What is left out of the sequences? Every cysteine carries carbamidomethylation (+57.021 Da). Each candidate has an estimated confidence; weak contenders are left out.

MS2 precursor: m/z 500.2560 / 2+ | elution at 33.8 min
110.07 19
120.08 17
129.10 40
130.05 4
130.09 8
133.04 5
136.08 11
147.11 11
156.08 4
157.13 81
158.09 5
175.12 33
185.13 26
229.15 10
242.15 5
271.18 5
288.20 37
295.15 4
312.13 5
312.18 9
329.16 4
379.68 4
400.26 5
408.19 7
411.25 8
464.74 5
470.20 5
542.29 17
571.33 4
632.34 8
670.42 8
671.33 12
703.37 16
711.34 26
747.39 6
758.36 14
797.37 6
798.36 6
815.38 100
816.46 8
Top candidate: ALGSEMVHR (confident, 99%)
PTMs: none
Theoretical neutral mass: 998.4967 Da
Mass error: +0.7 ppm
Backbone bonds with an ion: 8 of 8
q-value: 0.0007
From protein: RPE-retinal G protein-coupled receptor (RGR, P47803)
Position in protein: 266-274
Taxon: Bos taurus
Order not fixed by the main ion series: none
Ions assigned:
| m/z | ion |
|---|---|
| 110.07 | immonium H |
| 157.13 | a2 |
| 158.09 | y1-NH3 |
| 175.12 | y1 |
| 185.13 | b2 |
| 242.15 | b3 |
| 295.15 | y2-NH3 |
| 312.18 | y2 |
| 379.68 | y6++ |
| 408.19 | y7++ |
| 411.25 | y3 |
| 464.74 | y8++ |
| 542.29 | y4 |
| 671.33 | y5 |
| 758.36 | y6 |
| 797.37 | y7-H2O |
| 798.36 | y7-NH3 |
| 815.38 | y7 |

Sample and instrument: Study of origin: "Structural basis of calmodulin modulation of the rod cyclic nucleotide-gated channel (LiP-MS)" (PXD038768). The biological source of the sample is Bos taurus. Conditions of this sample: material: rod outer segment membranes. The protease here was trypsin. These are HCD spectra acquired on Orbitrap Exploris 480.